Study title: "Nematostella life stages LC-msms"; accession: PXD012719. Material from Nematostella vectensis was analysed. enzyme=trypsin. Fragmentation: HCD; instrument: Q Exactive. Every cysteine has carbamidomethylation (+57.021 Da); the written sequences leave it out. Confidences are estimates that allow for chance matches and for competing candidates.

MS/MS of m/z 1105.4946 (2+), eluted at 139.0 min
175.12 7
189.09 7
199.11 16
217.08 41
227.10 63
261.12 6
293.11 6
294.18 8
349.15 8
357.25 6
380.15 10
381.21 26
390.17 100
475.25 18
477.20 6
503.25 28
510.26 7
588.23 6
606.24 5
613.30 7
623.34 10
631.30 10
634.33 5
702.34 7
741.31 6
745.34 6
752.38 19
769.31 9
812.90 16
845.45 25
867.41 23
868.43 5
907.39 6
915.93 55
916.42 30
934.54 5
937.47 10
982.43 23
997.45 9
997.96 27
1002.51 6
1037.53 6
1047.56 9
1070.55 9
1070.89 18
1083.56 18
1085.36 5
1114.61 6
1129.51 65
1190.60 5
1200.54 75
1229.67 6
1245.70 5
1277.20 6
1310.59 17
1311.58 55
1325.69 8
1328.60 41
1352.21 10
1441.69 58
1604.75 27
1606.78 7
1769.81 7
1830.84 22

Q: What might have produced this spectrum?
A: SEYPEYIQAFDDELESFK (0.99)

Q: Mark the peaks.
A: {"a2": 189.09, "internal PE-28": 199.11, "b2": 217.08, "internal PE": 227.10, "internal YP": 261.12, "internal EY": 293.11, "y2": 294.18, "b3": 380.15, "y3": 381.21, "internal EYP": 390.17, "b4": 477.20, "internal PEYI": 503.25, "y4": 510.26, "b5-18": 588.23, "b5": 606.24, "y5": 623.34, "internal PEYIQ": 631.30, "internal PEYIQA": 702.34, "a6": 741.31, "y6": 752.38, "b6": 769.31, "y7": 867.41, "y15^2": 915.93, "y8": 982.43, "y16^2": 997.45, "y9": 1129.51, "y10": 1200.54, "y11-18": 1310.59, "y11-17": 1311.58, "y11": 1328.60, "y12": 1441.69, "y13": 1604.75, "y15": 1830.84}

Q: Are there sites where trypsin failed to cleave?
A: None present.

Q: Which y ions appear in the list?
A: y2, y3, y4, y5, y6, y7, y8, y9, y10, y11, y12, y13, y15 and y16.

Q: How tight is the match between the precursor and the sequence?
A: With a calculated m/z of 1105.4942, the error comes to +0.3 ppm.